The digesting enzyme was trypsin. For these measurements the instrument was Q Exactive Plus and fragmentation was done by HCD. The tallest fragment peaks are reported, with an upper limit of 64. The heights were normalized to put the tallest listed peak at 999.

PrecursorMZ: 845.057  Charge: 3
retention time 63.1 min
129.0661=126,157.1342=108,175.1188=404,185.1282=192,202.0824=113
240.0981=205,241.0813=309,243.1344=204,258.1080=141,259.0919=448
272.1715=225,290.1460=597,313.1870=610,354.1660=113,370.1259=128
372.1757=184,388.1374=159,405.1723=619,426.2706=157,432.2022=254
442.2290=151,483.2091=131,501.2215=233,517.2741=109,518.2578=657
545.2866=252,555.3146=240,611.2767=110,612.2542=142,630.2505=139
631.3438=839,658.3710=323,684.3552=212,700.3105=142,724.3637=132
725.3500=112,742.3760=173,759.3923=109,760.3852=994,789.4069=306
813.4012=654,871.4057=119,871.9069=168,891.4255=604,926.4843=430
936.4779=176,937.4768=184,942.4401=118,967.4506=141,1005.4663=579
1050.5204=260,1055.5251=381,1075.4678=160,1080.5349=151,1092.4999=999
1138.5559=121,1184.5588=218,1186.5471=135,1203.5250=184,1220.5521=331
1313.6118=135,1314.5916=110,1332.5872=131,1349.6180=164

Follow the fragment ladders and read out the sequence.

Charge 3+ and m/z 845.057 put the neutral mass of the precursor at 2532.149 Da.

Reading the y ions from the C-terminus, with water plus a proton (19.018) as the start:
y1 175.1188: +156.1010 = R
y2 290.1460: +115.0272 = D
y3 405.1723: +115.0263 = possibly D
y4 518.2578: +113.0855 = L/I
y5 631.3438: +113.0860 = L/I
y6 760.3852: +129.0414 = E
y7 891.4255: +131.0403 = M
y8 1005.4663: +114.0408 = N
y9 1092.4999: +87.0336 = S
y10 1220.5521: +128.0522 = Q
MH+ minus the last y ion: 1312.60 = a gap, not read here

b series from the N-terminal end, starting value H+ (1.007):
b2 185.1282: +184.1209 = a mass that would fit A + L/I
b3 313.1870: +128.0588 = Q
b4 426.2706: +113.0836 = L/I
b5 555.3146: +129.0440 = E
b6 684.3552: +129.0406 = E
b7 813.4012: +129.0460 = E
b8 926.4843: +113.0831 = L/I
b9 1055.5251: +129.0408 = E
b10 1184.5588: +129.0337 = E
b11 1313.6118: +129.0530 = E

Reading, N- to C-terminus: [gap 184.1209]QLEEELEEEQSNMELL[gap 115.0263]DR (unresolved stretches are given as masses). Each L may be isoleucine.

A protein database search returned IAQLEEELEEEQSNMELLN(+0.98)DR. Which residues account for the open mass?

IA weighs 184.121, for the gap of 184.1209.
N(+0.98) weighs 115.027, for the gap of 115.0263.
Calculated mass 2532.154 Da; observed 2532.149 Da.

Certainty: secure, 99%
Labelled peaks: {"a2": 157.1342, "y1": 175.1188, "b2": 185.1282, "int. SN": 202.0824, "int. EQ-18": 240.0981, "int. EE-18": 241.0813, "int. LE": 243.1344, "int. EQ": 258.1080, "int. EE": 259.0919, "y2": 290.1460, "b3": 313.1870, "int. LEE-18": 354.1660, "int. EEE-18": 370.1259, "int. LEE": 372.1757, "int. EEE": 388.1374, "y3": 405.1723, "b4": 426.2706, "int. AQLE": 442.2290, "int. LEEE": 501.2215, "y4": 518.2578, "b5": 555.3146, "y5": 631.3438, "b6": 684.3552, "y6-18": 742.3760, "y6": 760.3852, "b7": 813.4012, "y7": 891.4255, "b8": 926.4843, "y8": 1005.4663, "b9": 1055.5251, "y9-17": 1075.4678, "y9": 1092.4999, "b10": 1184.5588, "y10-17": 1203.5250, "y10": 1220.5521, "b11": 1313.6118, "y11-17": 1332.5872}